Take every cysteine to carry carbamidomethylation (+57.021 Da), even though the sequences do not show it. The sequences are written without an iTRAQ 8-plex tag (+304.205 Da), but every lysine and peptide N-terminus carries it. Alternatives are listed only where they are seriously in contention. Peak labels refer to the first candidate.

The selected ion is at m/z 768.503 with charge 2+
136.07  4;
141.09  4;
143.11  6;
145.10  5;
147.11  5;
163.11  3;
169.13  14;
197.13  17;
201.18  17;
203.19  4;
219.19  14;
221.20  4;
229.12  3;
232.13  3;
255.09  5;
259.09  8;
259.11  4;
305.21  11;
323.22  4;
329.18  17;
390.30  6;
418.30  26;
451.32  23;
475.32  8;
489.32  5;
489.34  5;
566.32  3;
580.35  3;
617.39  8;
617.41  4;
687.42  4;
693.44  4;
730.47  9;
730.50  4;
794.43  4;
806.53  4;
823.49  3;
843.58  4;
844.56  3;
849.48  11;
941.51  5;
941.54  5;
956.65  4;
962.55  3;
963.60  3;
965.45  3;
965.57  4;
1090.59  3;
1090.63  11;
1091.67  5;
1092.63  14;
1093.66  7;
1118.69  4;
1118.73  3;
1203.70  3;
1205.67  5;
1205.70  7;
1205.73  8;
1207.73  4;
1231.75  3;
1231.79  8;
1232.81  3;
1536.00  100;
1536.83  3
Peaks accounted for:
451.32	y(1)
580.35	y(2)
693.44	y(3)
806.53	y(4)
1118.69	y(7)
418.30	b(1)
489.34	b(2)
617.39	b(3)
730.47	b(4)
843.58	b(5)
956.65	b(6)
390.30	a(1)
1536.00	prec
305.21	tag ion
Ranking: {"LAQLLIEK": "firm"}
Mods: only the fixed ones
Calculated mass: 1534.9908 Da
Matched intensity: 41%
Cleavages seen: 7 of 7
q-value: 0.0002

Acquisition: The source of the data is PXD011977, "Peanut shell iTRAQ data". The sample material stems from Arachis hypogaea. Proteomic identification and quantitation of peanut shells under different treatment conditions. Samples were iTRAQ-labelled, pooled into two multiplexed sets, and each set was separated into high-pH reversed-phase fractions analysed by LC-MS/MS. Conditions of this sample: run type: fraction series; material: shell; extract: high-pH reversed-phase peptide fraction; itraq channels: mixed treatment conditions. The proteins underwent trypsin digestion. Instrument for these spectra: TripleTOF 5600.